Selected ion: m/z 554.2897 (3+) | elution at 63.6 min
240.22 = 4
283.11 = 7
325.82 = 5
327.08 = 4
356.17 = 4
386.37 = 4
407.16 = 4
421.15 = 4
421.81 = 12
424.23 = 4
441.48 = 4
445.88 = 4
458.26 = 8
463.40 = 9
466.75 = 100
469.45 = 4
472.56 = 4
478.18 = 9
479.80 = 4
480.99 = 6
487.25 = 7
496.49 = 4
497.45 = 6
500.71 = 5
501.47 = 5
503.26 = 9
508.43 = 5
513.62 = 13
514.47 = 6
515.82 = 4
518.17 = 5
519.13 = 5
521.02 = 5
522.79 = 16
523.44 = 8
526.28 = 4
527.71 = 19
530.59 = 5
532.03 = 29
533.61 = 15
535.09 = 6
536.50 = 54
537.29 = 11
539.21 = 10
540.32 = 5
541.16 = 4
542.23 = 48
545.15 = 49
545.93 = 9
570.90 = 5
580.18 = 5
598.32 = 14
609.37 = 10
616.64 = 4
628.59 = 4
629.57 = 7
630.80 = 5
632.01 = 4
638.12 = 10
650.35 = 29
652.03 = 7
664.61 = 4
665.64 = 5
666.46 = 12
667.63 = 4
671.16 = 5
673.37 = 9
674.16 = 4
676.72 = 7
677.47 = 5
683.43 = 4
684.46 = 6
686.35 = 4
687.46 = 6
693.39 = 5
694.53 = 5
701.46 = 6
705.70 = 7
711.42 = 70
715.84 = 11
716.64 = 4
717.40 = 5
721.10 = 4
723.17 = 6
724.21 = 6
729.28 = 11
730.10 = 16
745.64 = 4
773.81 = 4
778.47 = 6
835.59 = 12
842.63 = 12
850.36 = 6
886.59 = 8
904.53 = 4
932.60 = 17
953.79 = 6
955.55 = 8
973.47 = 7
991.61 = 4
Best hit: ETQKELPGQFQDLK
Match probability: 0.99
Elemental formula: C73H117N19O25
Monoisotopic mass: 1659.8468 Da
Mass error: +0.3 ppm
Share of listed intensity explained: 29%
From protein: Septation ring formation regulator EzrA (ezrA, A6QHQ1)
Residues: 223-236
Species: Staphylococcus aureus
Order taken from the database: E1-T2, Q3-K4, Q11-K14
Assigned peaks:
  503.26 y4+
  650.35 y5+
  778.47 y6+
  835.59 y7+
  932.60 y8+
  466.75 y8++
  523.44 y9++
  715.84 y12++
  487.25 b4+
  729.28 b6+
  598.32 b5-H2O+
  711.42 b6-H2O+

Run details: The sample was prepared from Staphylococcus aureus subsp. aureus str. Newman. The sample was digested using trypsin. Fragmentation by CID. Low-resolution MS/MS; allow 0.5 m/z on fragment masses.